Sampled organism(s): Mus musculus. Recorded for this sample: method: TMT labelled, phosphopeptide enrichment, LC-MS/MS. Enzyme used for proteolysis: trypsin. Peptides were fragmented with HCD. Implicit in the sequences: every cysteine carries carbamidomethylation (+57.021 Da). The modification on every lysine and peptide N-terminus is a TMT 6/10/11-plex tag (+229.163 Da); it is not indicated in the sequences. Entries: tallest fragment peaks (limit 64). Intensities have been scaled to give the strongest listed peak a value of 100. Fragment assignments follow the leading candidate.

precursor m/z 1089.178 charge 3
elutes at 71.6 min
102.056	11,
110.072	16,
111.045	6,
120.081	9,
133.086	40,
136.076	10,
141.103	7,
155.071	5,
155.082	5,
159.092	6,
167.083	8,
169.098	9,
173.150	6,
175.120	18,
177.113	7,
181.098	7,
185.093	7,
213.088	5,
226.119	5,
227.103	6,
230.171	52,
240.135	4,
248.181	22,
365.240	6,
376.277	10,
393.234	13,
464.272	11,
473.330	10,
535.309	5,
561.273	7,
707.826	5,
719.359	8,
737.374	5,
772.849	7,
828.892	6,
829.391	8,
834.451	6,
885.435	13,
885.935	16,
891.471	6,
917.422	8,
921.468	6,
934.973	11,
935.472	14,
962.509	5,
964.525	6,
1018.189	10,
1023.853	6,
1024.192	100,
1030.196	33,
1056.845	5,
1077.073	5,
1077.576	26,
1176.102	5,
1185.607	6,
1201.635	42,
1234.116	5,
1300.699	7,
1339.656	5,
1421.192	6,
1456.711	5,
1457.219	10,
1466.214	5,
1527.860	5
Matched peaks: intact tag = 230.171, y12 = 1201.635, y1 = 175.120, b1 = 393.234, b2 = 464.272, immonium E = 102.056, immonium Y = 136.076, b5-98 = 719.359, y13 = 1300.699, a1 = 365.240, y8 = 891.471, y7 = 834.451, y20^2+ = 1077.073, b3 = 535.309, y22-98^2+ = 1176.102, y9 = 962.509
Best candidate: YAAS(+79.97)DS(+79.97)EPERDELLVPAAAGPYATVQR
Certainty: 0.90
Bonds covered: 10 of 26
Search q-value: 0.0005
Precursor neutral mass: 3264.512 Da
Residues whose order the peaks leave open: S4-E7, P8-L14, P16-A18, P21-Q26